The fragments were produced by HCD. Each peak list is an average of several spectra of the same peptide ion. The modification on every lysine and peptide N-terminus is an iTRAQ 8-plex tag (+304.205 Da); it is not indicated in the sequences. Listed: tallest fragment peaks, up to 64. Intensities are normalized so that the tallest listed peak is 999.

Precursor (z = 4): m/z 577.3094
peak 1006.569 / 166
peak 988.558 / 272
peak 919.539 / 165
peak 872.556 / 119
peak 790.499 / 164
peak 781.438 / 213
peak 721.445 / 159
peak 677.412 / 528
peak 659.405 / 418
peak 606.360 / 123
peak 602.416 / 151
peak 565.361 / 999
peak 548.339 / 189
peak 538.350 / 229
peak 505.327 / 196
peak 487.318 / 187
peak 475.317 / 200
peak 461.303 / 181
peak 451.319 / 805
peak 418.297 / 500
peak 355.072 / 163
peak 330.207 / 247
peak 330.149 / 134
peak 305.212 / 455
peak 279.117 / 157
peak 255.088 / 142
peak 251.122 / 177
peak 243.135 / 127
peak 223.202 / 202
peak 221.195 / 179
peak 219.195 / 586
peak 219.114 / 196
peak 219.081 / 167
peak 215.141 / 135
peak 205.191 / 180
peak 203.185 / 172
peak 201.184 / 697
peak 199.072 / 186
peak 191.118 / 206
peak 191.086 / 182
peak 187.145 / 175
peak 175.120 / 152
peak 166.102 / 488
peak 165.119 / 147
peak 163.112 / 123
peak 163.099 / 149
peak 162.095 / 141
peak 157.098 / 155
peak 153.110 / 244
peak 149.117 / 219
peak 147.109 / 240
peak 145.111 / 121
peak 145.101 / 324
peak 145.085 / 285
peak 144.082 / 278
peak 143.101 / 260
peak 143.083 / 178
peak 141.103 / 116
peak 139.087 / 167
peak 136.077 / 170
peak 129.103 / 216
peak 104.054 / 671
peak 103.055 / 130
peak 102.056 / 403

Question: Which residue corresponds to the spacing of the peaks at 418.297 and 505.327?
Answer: The gap is 87.030, which matches serine (S), residue mass 87.032.

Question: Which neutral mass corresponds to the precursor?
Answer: Result 2305.208 Da; calc: (m/z − 1.00728) × 4.

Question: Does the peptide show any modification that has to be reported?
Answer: Nope.

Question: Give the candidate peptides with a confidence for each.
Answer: LSATLESMFADDGVNK, 99%

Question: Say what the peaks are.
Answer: 102.056 is Imm-E; 104.054 is Imm-M; 305.212 is cleaved tag; 418.297 is b(1); 451.319 is y(1); 487.318 is b(2)-H2O; 505.327 is b(2); 548.339 is y(2)-NH3; 565.361 is y(2); 659.405 is b(4)-H2O; 677.412 is b(4); 721.445 is y(4); 790.499 is b(5); 919.539 is b(6); 988.558 is b(7)-H2O; 1006.569 is b(7)

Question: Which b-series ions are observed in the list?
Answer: b1, b2, b4, b5, b6 and b7.

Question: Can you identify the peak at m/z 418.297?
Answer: The ion b(1) gives the peak at m/z 418.297; it corresponds to the first residue (L), charge 1+.